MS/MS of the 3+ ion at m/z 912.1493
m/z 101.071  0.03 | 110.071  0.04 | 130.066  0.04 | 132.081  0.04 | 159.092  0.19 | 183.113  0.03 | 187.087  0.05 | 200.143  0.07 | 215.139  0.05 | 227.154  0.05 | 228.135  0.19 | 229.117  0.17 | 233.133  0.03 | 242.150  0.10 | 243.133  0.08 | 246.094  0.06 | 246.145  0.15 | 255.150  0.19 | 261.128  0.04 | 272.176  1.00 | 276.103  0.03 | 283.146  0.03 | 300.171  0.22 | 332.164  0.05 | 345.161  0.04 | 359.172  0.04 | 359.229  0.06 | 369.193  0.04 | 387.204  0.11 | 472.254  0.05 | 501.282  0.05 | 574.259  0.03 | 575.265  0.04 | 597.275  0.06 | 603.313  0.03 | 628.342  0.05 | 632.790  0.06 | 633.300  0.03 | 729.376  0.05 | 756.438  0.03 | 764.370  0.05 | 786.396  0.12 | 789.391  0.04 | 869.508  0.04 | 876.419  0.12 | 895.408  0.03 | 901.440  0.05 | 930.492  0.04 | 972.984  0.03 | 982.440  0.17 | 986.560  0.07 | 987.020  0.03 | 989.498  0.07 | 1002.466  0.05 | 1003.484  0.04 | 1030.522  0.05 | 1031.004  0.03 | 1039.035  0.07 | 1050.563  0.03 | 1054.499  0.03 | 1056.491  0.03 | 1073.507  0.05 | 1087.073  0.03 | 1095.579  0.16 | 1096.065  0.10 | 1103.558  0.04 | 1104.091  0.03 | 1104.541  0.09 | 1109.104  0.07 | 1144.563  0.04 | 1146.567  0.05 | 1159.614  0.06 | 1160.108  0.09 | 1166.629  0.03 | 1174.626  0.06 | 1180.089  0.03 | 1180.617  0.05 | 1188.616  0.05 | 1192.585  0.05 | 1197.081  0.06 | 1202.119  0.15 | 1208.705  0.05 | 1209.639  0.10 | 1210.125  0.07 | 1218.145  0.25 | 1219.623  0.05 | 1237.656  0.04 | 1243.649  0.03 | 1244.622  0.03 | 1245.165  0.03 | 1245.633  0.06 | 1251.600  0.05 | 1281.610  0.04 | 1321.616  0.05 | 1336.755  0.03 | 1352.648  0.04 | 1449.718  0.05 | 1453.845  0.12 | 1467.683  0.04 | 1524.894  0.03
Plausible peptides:
* WISMGIEAANHAPIEKPFNLGVIQV (very likely)
Modifications: none; Molecular formula: C126H196N32O34S; Calculated mass: 2733.4312 Da; Explained intensity: 50%; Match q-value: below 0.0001; Source protein: Methylcrotonoyl-CoA carboxylase (Celly_2700, F0RAF4); Position in protein: 518-542
Assignments: y2+ = 246.145 | y3+ = 359.229 | y9+ = 986.560 | y13+ = 1453.845 | y14+ = 1524.894 | y21++ = 1109.104 | y22++ = 1174.626 | y23++ = 1218.145 | b2+ = 300.171 | b3+ = 387.204 | b5+ = 575.265 | b10+ = 1073.507 | b12+ = 1281.610 | b22++ = 1188.616 | b23++ = 1245.165 | y2-H2O+ = 228.135 | y2-NH3+ = 229.117 | y23-NH3++ = 1209.639 | b3-H2O+ = 369.193 | b10-NH3+ = 1056.491 | b11-NH3++ = 597.275 | b12-NH3++ = 632.790 | b22-NH3++ = 1180.089 | a2+ = 272.176 | int IE-CO = 215.139 | int IQ = 242.150 | int IE = 243.133 | int SMG = 276.103 | int ISM = 332.164 | int PFN = 359.172 | int PFNL = 472.254 | int PFNLGV = 628.342 | imm(Q) = 101.071 | imm(H) = 110.071 | imm(W) = 159.092

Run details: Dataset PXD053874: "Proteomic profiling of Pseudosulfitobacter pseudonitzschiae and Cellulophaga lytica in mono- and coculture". Species in the dataset: Cellulophaga lytica and Pseudosulfitobacter pseudonitzschiae. Sample details: material: cells from agar colonies; medium: RMAR agar (1.2% agar). Digestion was done with trypsin. The spectra come from Orbitrap Exploris 480, and fragmentation was by HCD.